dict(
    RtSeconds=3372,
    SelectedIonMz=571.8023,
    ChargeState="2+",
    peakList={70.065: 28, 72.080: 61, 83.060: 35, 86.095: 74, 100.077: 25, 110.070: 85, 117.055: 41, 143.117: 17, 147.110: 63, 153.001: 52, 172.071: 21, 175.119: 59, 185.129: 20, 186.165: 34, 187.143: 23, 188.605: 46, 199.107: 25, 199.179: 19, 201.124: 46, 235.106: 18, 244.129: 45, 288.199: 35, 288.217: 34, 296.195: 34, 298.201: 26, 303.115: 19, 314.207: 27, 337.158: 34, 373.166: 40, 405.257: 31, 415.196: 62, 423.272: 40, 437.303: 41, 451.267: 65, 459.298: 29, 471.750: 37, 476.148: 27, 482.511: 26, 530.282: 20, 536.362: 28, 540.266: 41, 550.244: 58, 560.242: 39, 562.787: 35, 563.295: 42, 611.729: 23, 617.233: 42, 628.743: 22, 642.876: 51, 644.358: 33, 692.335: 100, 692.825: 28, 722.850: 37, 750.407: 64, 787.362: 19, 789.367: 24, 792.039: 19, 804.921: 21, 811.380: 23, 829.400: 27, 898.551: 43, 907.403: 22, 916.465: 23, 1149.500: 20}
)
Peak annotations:
175.12,y1
692.34,y6
829.40,y7
415.20,y7++
471.75,y8++
201.12,b2
314.21,b3
451.27,b4
811.38,y7-H2O
296.20,b3-H2O
423.27,a4
563.30,prec-NH3++
70.07,immonium P
72.08,immonium V
86.10,immonium L/I
110.07,immonium H
Assignment: VTIHPSFGER
Estimated probability: 0.45
Also possible: something unlisted - 0.55
Measured neutral mass: 1141.590 Da

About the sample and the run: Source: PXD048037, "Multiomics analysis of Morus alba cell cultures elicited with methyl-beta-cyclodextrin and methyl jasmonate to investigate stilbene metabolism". organism=Morus alba. Sample conditions: material: suspension culture cells; extract: total protein, phenol extraction, tryptic digest. The sample was digested using trypsin. The spectra come from 6550 iFunnel Q-TOF LC/MS, and fragmentation was by CID.